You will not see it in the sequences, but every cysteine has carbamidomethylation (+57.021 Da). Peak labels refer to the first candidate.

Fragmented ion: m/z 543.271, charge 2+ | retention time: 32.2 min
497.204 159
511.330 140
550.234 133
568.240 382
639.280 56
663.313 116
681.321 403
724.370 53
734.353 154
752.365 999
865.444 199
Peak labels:
497.20	b4
568.24	b5 +A
681.32	b6 +I
752.37	b7 +A
865.44	b8 +I
550.23	b5-18
663.31	b6-18
734.35	b7-18
724.37	a7
Best hit: ETHEAIAIAM
ID confidence: confident
Modifications: none; Elemental formula: C46H76N12O16S; Explained intensity: 93%; Bonds covered: 5 of 9; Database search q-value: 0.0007; Precursor neutral mass: 1084.527 Da; Cleavage: one end was not made by the enzyme; Residues the ladder does not order: E1-E4, A9-M10

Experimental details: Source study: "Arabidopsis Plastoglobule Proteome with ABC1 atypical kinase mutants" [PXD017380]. This sample is of Arabidopsis thaliana origin. The sample: strain: Col-0; time: 2.5 weeks growth; medium: soil, 16 hour photoperiod. The proteins had been digested by trypsin. Instrument | Q Exactive.